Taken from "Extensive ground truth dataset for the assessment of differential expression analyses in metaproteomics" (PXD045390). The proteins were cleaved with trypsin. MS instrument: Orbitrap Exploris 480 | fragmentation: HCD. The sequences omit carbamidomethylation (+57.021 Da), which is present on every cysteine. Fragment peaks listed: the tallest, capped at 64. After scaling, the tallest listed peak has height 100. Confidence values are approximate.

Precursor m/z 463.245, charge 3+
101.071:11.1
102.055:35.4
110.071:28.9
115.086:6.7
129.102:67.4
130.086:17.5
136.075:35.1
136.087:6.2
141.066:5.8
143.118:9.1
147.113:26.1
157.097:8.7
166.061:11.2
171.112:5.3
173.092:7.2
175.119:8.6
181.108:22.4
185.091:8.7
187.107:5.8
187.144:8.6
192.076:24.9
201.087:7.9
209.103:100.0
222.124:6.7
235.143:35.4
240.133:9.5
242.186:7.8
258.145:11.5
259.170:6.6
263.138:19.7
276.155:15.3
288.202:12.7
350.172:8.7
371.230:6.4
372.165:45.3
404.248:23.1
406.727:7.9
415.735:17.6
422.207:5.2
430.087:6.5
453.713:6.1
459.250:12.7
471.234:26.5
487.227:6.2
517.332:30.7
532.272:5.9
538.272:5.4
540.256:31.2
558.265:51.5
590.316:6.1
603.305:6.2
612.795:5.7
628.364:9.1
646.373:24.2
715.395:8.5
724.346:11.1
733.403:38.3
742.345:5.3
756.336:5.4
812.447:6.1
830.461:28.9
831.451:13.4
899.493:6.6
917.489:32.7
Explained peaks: 147.113 [y1 +K], 276.155 [y2 +E], 404.248 [y3 +K], 517.332 [y4 +I], 259.170 [y4(2+)], 646.373 [y5 +E], 733.403 [y6 +S], 830.461 [y7 +P], 415.735 [y7(2+)], 917.489 [y8 +S], 459.250 [y8(2+)], 590.316 [y10(2+) +YV], 209.103 [b2 +AH], 372.165 [b3 +Y], 471.234 [b4 +V], 558.265 [b5 +S], 742.345 [b7 +PS], 129.102 [y1-H2O], 130.086 [y1-NH3], 258.145 [y2-H2O], 628.364 [y5-H2O], 715.395 [y6-H2O], 812.447 [y7-H2O], 406.727 [y7-H2O(2+)], 540.256 [b5-H2O], 724.346 [b7-H2O], 612.795 [b11-NH3(2+)], 181.108 [a2], 157.097 [int. SP-CO], 185.091 [int. SP], 187.107 [int. VS], 235.143 [int. YV-CO], 242.186 [int. IK], 263.138 [int. YV], 350.172 [int. YVS], 371.230 [int. EIK], 487.227 [int. HYVS], 102.055 [imm. E], 110.071 [imm. H], 136.075 [imm. Y]
Candidates:
1. AHYVSPSEIKEK 0.99
Modified residues: none
Chemical formula: C62H98N16O20
Monoisotopic mass: 1386.7143 Da
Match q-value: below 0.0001
Neutral mass: 1386.713 Da
Order not shown by the fragments: A1-H2